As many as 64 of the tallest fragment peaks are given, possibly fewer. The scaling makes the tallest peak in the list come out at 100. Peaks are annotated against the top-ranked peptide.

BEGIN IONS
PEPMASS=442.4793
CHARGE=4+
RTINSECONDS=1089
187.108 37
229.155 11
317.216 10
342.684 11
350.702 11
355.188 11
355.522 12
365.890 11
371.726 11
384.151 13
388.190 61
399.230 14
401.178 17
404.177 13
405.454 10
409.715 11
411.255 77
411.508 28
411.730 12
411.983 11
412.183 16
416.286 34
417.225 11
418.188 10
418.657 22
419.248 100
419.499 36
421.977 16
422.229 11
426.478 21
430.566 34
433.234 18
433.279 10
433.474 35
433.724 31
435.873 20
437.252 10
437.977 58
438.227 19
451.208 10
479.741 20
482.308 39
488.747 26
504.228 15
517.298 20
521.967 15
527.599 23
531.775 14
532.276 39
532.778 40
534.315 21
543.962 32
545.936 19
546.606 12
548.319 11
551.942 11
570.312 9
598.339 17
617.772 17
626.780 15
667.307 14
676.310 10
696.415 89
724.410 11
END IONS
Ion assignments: 317.216: y3, 371.726: y8-H2O++, 416.286: y4, 418.188: b12+++, 426.478: p-CH4SO++++, 437.977: p-H2O++++, 438.227: p-NH3++++, 451.208: b13+++, 504.228: b9++, 545.936: b16+++, 617.772: b12-H2O++, 626.780: b12++, 667.307: b13-H2O++, 676.310: b13++
Suggested sequence: RM(+15.99)SGGDHLHSGTVVGKL, 85%
Modifications: oxidation on M2
Calculated mass: 1765.8894 Da
Precursor error: -0.7 ppm
Intensity explained: 18%
Backbone bonds with an ion: 5 of 16
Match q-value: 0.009
Observed mass: 1765.888 Da

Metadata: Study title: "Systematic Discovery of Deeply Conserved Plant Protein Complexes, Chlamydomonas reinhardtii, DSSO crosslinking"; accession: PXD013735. Sample organism: Chlamydomonas reinhardtii. Sample conditions: run type: fraction series; strain: UTEX 90; material: whole-cell native extract; treatment: DSSO crosslinking (0.5 mM, 1 hour); extract: size exclusion chromatography fraction of native extract; fraction: SEC fraction 15. Enzyme used for proteolysis: chymotrypsin. Run on Orbitrap Fusion Lumos, fragmented with CID.